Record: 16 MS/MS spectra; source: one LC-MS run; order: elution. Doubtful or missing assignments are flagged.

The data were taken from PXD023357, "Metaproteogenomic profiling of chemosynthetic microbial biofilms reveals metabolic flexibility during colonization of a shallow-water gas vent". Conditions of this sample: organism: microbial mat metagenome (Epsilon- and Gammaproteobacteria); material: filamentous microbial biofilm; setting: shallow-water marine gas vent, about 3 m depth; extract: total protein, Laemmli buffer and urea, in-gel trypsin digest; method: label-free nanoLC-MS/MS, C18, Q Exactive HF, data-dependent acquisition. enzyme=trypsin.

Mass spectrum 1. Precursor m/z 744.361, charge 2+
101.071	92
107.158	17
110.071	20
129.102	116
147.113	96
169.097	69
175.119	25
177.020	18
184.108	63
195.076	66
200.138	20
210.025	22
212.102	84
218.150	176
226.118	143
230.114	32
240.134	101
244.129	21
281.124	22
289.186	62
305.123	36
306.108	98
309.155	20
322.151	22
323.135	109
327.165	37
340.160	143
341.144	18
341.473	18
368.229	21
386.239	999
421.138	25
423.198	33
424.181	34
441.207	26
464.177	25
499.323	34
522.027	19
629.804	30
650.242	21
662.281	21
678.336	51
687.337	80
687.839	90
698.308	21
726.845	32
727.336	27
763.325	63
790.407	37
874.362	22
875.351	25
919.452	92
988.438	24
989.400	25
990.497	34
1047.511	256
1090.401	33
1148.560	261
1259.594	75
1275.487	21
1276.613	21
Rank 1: NPQTGAEM[Dioxidation]QIPAAK - probable
Bond coverage: 12 of 13
What each peak is:
y1	147.113
y2	218.150
y3	289.186
y4	386.239
y5	499.323
y7	790.407
y8	919.452
y9	990.497
y10	1047.511
y11	1148.560
y12	1276.613
y13(2+)	687.337
b2	212.102
b3	340.160
b4	441.207
b7	698.308
b9	989.400
y1-H2O	129.102
y2-H2O	200.138
y4-H2O	368.229
y12-NH3	1259.594
y12-H2O(2+)	629.804
y13-H2O(2+)	678.336
b2-NH3	195.076
b3-H2O	322.151
b3-NH3	323.135
b4-H2O	423.198
b4-NH3	424.181
a2	184.108
int PA	169.097
int PQ	226.118
int QT	230.114
int PAA	240.134
int PQT-H2O	309.155
int PQT	327.165
int EM[Dioxidation]Q	421.138
Q immonium	101.071
y13(2+) M+1	687.839

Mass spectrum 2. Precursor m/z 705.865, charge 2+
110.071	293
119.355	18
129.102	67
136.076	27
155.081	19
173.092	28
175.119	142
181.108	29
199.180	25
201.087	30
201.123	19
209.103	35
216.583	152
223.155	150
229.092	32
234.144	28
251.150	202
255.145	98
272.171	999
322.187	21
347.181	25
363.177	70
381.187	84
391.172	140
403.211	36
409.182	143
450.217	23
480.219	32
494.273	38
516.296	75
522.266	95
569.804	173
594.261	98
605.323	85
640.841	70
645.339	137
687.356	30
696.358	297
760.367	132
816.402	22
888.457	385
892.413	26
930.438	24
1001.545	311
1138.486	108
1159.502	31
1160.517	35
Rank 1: EAAHLKDELMPR with an M+1 precursor - confident
Bond coverage: 11 of 11
What each peak is:
y1	175.119
y2	272.171
y3	403.211
y4	516.296
y5	645.339
y6	760.367
y7	888.457
y8	1001.545
y9(2+)	569.804
y10(2+)	605.323
y11(2+)	640.841
b2	201.087
b4	409.182
b5	522.266
y2-NH3	255.145
b4-H2O	391.172
a2	173.092
a4	381.187
a5	494.273
prec-H2O(2+)	696.358
int AH-CO	181.108
int AH	209.103
int HL-CO	223.155
int HL	251.150
int AHL	322.187
H immonium	110.071

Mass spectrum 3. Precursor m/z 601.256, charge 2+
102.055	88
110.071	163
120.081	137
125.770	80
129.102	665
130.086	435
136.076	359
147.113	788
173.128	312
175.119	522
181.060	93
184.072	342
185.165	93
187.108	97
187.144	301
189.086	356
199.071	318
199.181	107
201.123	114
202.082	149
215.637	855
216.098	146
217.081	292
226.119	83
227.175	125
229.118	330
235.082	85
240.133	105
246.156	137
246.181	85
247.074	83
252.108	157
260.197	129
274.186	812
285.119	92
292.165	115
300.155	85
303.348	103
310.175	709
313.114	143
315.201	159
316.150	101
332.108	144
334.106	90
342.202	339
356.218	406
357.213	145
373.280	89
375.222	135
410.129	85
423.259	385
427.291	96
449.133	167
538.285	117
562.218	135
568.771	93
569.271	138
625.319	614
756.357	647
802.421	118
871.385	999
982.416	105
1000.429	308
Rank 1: GGSEDMSS[Formyl]LYK - likely / GGSEDMS[Formyl]SLYK - unlikely
The site of the modification is ambiguous.
What each peak is for the first candidate:
y1	147.113
y2	310.175
y3	423.259
y4	538.285
y5	625.319
y6	756.357
y7	871.385
y8	1000.429
b3	202.082
y1-H2O	129.102
y1-NH3	130.086
y2-H2O	292.165
y8-H2O	982.416
b3-H2O	184.072
b4-H2O	313.114
int SS[Formyl]L	316.150
int SED	332.108
int DMS	334.106
int DMSS[Formyl]	449.133
E immonium	102.055
Y immonium	136.076

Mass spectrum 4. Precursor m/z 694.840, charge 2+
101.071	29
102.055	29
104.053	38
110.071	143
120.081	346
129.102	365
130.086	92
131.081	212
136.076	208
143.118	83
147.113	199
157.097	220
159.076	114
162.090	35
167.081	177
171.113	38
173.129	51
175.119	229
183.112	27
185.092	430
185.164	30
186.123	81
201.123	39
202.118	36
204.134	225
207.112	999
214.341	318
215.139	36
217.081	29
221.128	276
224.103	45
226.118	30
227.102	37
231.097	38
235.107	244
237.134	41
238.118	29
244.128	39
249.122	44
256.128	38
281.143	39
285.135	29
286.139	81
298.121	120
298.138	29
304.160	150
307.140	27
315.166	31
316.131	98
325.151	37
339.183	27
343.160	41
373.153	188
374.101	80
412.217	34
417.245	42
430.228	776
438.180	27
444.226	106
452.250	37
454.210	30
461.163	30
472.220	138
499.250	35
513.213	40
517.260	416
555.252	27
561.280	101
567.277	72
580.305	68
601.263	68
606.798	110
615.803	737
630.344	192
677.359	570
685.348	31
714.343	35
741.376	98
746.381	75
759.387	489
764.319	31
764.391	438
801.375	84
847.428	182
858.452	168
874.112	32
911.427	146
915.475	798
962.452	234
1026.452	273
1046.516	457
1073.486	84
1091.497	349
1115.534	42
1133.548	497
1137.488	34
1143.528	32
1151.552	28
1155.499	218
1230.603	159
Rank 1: SAPSMGVELSPEGK - confident
Bond coverage: 11 of 13
What each peak is:
y1	147.113
y2	204.134
y4	430.228
y5	517.260
y6	630.344
y7	759.387
y8	858.452
y9	915.475
y10	1046.516
y11	1133.548
y11(2+)	567.277
y12	1230.603
y12(2+)	615.803
b2	159.076
b3	256.128
b4	343.160
y1-H2O	129.102
y1-NH3	130.086
y2-H2O	186.123
y3-H2O	315.166
y4-H2O	412.217
y5-H2O	499.250
y7-H2O	741.376
y11-H2O	1115.534
y12-H2O(2+)	606.798
b3-H2O	238.118
b4-H2O	325.151
b6-H2O	513.213
a2	131.081
int GV	157.097
int PS-H2O	167.081
int LS-CO	173.129
int LS-H2O	183.112
int PS	185.092
int LS	201.123
int PE	227.102
int GVE	286.139
int PSM-H2O	298.121
int PSM	316.131
int PSMG	373.153
int PSMGV	472.220
int PSMGVE	601.263
E immonium	102.055
M immonium	104.053

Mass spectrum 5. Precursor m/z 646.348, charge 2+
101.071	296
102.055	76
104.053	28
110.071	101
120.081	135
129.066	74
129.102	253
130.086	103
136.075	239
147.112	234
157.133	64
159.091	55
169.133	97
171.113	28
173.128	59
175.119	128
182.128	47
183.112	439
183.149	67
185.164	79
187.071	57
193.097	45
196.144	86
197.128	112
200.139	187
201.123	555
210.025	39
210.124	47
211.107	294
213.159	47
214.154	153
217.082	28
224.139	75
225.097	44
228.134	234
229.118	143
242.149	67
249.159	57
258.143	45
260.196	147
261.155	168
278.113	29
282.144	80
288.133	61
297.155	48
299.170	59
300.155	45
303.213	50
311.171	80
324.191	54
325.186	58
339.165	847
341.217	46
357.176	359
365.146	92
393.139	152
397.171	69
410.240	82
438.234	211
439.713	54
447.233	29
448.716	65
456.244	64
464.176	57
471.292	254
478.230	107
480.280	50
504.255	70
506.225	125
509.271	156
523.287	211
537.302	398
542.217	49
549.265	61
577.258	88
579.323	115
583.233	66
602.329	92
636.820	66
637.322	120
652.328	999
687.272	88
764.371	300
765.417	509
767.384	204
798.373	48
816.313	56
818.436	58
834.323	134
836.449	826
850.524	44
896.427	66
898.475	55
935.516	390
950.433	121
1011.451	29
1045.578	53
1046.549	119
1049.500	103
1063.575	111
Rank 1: EVQVAIN[Deamidated]GGYIK - confident
Bond coverage: 9 of 11
What each peak is:
y1	147.112
y2	260.196
y4	480.280
y5	537.302
y6	652.328
y7	765.417
y8	836.449
y9	935.516
y10	1063.575
b2	229.118
b3	357.176
b4	456.244
y1-H2O	129.102
y1-NH3	130.086
y10-NH3	1046.549
b2-H2O	211.107
b3-H2O	339.165
b4-H2O	438.234
b5-H2O	509.271
a1	102.055
a2	201.123
int VA	171.113
int VQ-CO	200.139
int VQ	228.134
int GGY	278.113
int QVA	299.170
int AIN[Deamidated]	300.155
int N[Deamidated]GGY	393.139
Q immonium	101.071
Y immonium	136.075

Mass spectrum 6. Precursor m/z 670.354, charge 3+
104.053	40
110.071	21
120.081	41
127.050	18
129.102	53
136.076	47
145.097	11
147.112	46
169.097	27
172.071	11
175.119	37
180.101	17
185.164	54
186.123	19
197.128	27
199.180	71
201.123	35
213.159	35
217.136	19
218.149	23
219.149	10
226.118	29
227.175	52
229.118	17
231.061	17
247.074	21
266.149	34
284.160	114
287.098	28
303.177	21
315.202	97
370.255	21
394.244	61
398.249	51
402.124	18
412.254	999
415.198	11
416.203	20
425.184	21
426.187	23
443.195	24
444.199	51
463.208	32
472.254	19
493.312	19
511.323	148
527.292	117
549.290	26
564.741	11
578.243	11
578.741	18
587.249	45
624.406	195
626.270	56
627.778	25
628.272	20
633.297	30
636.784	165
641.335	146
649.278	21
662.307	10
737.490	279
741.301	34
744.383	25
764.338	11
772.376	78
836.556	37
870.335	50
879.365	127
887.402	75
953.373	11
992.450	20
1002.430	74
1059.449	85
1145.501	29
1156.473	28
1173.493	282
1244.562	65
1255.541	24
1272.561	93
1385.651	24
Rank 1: no reliable match

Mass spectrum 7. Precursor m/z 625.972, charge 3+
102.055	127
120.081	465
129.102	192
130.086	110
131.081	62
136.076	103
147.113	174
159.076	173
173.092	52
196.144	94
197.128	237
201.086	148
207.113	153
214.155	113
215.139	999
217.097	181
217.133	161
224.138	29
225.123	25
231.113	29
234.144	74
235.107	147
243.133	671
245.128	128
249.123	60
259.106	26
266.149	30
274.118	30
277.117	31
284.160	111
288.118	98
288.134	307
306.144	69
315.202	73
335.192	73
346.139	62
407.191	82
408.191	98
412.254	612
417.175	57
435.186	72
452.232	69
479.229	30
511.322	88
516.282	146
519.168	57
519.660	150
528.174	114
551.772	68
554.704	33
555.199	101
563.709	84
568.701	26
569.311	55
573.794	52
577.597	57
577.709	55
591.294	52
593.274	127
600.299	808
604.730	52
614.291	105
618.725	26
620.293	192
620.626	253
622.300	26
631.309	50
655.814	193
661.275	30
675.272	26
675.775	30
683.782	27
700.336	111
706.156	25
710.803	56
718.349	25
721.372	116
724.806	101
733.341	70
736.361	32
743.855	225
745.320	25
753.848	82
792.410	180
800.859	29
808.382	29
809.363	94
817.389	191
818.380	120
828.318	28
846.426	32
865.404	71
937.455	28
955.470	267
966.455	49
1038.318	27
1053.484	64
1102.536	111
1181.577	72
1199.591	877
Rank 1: no confident match

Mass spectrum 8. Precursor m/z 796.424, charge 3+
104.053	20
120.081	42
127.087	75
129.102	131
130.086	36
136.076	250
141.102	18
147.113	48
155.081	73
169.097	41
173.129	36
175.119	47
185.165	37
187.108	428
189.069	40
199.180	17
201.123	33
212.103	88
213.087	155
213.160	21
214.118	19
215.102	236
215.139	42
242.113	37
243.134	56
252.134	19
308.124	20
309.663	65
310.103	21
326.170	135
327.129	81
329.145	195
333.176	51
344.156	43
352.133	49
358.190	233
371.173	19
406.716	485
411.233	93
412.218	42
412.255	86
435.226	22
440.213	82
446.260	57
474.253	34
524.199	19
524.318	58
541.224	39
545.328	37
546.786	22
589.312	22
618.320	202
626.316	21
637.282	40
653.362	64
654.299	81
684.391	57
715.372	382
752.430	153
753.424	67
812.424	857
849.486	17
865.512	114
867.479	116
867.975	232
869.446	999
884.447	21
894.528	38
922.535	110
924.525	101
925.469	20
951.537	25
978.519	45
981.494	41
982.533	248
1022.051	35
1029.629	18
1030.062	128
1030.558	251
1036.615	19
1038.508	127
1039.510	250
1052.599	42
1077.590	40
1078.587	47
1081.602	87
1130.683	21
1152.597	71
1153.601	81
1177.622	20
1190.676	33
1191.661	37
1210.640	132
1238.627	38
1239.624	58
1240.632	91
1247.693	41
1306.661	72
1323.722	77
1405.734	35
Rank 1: unassigned

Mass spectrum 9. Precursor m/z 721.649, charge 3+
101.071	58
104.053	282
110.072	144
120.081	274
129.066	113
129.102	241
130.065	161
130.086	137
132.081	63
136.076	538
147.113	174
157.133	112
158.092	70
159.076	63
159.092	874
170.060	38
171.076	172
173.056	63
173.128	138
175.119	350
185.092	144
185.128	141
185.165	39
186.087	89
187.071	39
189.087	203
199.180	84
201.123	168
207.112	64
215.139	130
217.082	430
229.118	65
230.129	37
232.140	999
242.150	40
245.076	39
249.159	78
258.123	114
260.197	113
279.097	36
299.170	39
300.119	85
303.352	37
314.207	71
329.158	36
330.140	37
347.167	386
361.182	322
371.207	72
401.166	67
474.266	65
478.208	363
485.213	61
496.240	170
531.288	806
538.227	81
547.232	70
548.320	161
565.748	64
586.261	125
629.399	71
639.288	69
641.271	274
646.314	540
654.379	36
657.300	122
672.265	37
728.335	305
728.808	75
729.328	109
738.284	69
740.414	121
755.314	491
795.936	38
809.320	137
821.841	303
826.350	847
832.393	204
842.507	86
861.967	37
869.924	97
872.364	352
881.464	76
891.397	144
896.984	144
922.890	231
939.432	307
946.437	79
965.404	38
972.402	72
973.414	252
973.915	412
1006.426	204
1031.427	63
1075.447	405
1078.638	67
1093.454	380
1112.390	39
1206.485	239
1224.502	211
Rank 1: AFEHTAAYDSMIANYMN[Deamidated]GR - confident
Bond coverage: 15 of 18
What each peak is:
y1	175.119
y2	232.140
y3	347.167
y4	478.208
y5	641.271
y6	755.314
y7	826.350
y8	939.432
b4	485.213
b5	586.261
b6	657.300
b7	728.335
b8	891.397
b9	1006.426
b10	1093.454
b10(2+)	547.232
b11	1224.502
y1-NH3	158.092
y3-H2O	329.158
y6-NH3	738.284
y7-NH3	809.320
b6-H2O	639.288
b10-H2O	1075.447
b10-H2O(2+)	538.227
b11-H2O	1206.485
int IA-CO	157.133
int N[Deamidated]G	173.056
int IA	185.128
int AN	186.087
int YD	279.097
int IAN	299.170
M immonium	104.053
H immonium	110.072
F immonium	120.081
Y immonium	136.076

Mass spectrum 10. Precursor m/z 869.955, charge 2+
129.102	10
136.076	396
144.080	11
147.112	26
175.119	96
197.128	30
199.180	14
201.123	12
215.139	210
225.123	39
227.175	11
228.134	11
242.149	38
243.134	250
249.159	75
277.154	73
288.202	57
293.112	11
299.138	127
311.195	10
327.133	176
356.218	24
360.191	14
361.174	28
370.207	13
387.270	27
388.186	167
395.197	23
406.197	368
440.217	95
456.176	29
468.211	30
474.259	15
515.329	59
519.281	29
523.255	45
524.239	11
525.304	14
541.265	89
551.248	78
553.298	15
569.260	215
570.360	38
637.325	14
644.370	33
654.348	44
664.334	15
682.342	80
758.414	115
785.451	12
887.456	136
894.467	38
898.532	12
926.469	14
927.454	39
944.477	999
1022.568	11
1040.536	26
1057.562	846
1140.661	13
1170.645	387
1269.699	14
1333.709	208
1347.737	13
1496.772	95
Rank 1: not identified

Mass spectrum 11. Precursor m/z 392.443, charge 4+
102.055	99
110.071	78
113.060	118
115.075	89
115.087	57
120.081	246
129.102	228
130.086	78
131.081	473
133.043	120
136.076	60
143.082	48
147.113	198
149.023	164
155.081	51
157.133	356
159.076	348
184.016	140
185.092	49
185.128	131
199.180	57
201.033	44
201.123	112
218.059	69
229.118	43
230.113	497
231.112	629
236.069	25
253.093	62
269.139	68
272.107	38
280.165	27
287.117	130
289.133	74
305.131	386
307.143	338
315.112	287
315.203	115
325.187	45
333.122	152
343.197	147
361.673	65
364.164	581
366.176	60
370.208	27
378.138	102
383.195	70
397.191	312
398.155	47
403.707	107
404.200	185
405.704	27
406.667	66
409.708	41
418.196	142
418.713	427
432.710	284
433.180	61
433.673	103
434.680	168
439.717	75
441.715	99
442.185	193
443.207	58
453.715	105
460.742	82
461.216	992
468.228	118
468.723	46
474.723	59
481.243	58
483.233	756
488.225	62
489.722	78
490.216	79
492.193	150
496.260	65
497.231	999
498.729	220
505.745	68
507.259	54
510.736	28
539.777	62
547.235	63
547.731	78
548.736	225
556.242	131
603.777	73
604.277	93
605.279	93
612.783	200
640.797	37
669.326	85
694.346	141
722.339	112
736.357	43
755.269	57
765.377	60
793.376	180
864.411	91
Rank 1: SAAILDLAAEIPGC[Carbamidomethyl]K with a calcium ion in place of two protons (+37.947 Da) (unlocalised) - probable
What each peak is:
y1	147.113
y2	307.143
y3	364.164
y4	461.216
y4(2+)	231.112
y10(2+)	556.242
y11(2+)	612.783
y12(2+)	669.326
b2	159.076
b3	230.113
b4	343.197
b7	722.339
b8	793.376
b9	864.411
y1-H2O	129.102
y1-NH3	130.086
y2-H2O	289.133
y4-H2O	443.207
y10-H2O(2+)	547.235
y10-NH3(2+)	547.731
y11-H2O(2+)	603.777
b4-H2O	325.187
a2	131.081
a4	315.203
a7	694.346
a8	765.377
int PGC[Carbamidomethyl]	315.112
E immonium	102.055
C(cam) immonium	133.043
y11-H2O(2+) M+1	604.277

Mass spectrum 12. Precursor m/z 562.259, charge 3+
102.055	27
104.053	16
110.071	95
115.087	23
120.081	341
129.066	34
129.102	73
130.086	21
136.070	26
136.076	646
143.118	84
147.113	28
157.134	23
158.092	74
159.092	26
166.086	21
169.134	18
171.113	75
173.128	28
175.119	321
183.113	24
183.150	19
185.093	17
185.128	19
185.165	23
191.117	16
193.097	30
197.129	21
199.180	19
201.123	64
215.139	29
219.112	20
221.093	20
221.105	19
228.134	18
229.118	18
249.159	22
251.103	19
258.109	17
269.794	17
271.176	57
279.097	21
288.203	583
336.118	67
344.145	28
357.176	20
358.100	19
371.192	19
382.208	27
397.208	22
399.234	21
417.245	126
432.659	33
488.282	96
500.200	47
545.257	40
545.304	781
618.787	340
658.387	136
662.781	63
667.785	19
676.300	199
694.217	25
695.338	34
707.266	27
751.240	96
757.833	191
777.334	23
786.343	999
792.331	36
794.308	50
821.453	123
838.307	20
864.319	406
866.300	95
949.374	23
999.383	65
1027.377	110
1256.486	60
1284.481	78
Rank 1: IGYDFMDYLGAELR plus a sodium ion in place of a proton (+21.982 Da), site not determined - possible / LGYDFMDYLGAELR with a sodium ion in place of a proton (+21.982 Da) (unlocalised) - possible
These differ only by I and L, which have the same mass.
What each peak is for the first candidate:
y1	175.119
y2	288.203
y3	417.245
y4	488.282
y5	545.304
y6	658.387
y7	821.453
y9(2+)	545.257
y10(2+)	618.787
y11(2+)	676.300
y12(2+)	757.833
y13(2+)	786.343
b2	171.113
b7	864.319
b8	1027.377
y1-NH3	158.092
y2-NH3	271.176
y3-H2O	399.234
y11-NH3(2+)	667.785
y13-H2O(2+)	777.334
a2	143.118
a8	999.383
int GA	129.066
int GY-CO	193.097
int GY	221.093
int YD-CO	251.103
int GAE	258.109
int YD	279.097
int GYD	336.118
int LGAE	371.192
E immonium	102.055
M immonium	104.053
F immonium	120.081
Y immonium	136.076

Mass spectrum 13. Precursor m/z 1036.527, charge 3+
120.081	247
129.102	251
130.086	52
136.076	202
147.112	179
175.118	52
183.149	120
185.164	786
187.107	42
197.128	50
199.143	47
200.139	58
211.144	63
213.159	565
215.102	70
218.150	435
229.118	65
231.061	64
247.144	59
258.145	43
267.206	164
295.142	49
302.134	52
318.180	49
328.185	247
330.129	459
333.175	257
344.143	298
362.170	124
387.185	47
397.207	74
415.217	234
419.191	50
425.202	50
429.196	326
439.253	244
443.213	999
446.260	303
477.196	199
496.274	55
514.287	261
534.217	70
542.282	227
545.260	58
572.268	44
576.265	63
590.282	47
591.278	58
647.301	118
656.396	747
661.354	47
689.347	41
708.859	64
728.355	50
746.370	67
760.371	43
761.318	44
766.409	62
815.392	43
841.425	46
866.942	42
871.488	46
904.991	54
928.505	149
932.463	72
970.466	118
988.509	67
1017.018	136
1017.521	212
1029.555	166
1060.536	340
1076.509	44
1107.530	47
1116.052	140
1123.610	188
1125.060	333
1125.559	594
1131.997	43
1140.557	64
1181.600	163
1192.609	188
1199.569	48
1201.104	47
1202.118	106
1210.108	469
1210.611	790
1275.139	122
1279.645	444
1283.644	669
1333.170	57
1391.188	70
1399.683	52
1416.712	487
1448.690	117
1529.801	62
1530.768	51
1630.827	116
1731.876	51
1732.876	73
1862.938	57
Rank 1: unassigned

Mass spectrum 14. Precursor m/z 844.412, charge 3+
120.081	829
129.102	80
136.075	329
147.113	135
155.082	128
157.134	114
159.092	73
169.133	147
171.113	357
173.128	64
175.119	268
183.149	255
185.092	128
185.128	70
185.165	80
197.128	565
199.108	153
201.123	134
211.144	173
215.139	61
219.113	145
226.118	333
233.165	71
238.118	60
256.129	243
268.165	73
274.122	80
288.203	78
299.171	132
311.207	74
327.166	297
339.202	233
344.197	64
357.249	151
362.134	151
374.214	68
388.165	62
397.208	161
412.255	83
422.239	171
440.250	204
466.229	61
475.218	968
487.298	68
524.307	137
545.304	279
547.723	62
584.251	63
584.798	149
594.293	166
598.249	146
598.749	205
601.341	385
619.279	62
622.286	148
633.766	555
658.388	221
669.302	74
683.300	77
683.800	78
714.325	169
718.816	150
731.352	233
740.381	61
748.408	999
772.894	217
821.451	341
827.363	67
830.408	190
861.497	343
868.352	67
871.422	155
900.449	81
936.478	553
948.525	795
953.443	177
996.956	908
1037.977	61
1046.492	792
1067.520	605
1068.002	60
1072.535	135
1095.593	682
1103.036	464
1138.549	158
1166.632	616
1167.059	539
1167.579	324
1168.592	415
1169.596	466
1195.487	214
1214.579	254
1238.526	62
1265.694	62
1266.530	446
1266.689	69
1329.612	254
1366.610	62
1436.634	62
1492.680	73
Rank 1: TPGALVSMDDGEAVAFSIFNLQAR with a sodium ion in place of a proton (+21.982 Da) (unlocalised) - probable
What each peak is:
y1	175.119
y3	374.214
y4	487.298
y5	601.341
y6	748.408
y7	861.497
y8	948.525
y9	1095.593
y10	1166.632
y11	1265.694
y14(2+)	772.894
y15(2+)	830.408
y17(2+)	953.443
y18(2+)	996.956
y19(2+)	1046.492
y20(2+)	1103.036
y21(2+)	1138.549
y22(2+)	1167.059
b2	199.108
b3	256.129
b4	327.166
b5	440.250
b12	1195.487
b13	1266.530
b15	1436.634
y19-NH3(2+)	1037.977
b3-H2O	238.118
b5-H2O	422.239
a2	171.113
a4	299.171
a5	412.255
a13	1238.526
int PG	155.082
int AL-CO	157.134
int SI-CO	173.128
int AL	185.128
int SI	201.123
int AF	219.113
int PGA	226.118
int PGAL	339.202
F immonium	120.081
y11 M+1	1266.689

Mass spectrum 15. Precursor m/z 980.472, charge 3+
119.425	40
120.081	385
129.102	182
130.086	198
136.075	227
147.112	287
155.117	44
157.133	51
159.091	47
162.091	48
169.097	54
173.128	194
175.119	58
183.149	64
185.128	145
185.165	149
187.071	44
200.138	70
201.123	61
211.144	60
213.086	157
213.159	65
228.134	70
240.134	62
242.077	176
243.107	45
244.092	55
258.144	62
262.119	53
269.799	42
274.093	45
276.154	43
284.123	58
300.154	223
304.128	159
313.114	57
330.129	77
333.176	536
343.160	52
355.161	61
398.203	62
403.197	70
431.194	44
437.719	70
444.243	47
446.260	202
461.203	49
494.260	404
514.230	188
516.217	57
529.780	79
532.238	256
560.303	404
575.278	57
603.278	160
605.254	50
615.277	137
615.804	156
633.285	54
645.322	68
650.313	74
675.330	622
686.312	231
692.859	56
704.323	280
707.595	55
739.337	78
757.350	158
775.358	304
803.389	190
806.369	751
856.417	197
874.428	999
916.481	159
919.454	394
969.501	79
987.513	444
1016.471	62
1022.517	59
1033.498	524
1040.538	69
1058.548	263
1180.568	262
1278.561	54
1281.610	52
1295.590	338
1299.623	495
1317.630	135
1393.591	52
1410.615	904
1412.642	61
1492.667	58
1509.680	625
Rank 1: PDFTATAVLADGQIVEDFNLM[Oxidation]DNLGEK - confident
Bond coverage: 14 of 26
What each peak is:
y1	147.112
y2	276.154
y3	333.176
y4	446.260
y5	560.303
y6	675.330
b2	213.086
b4	461.203
b5	532.238
b6	633.285
b7	704.323
b8	803.389
b9	916.481
b10	987.513
y1-H2O	129.102
y1-NH3	130.086
y2-H2O	258.144
y24-H2O(2+)	1281.610
b5-H2O	514.230
b6-H2O	615.277
b7-H2O	686.312
b10-H2O	969.501
int ADG	244.092
int LAD	300.154
int DNL	343.160
F immonium	120.081

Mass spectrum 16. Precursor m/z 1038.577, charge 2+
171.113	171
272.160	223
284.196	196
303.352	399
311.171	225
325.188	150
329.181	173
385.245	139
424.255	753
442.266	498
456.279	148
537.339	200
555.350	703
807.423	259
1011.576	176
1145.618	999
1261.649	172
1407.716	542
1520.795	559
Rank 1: AVLSAIIFDPQIFEELAAK with an M+1 precursor - probable
Bond coverage: 7 of 18
What each peak is:
y7	807.423
y10	1145.618
y12	1407.716
y13	1520.795
b2	171.113
b3	284.196
b5	442.266
b6	555.350
y3-NH3	272.160
y4-NH3	385.245
b5-H2O	424.255
b6-H2O	537.339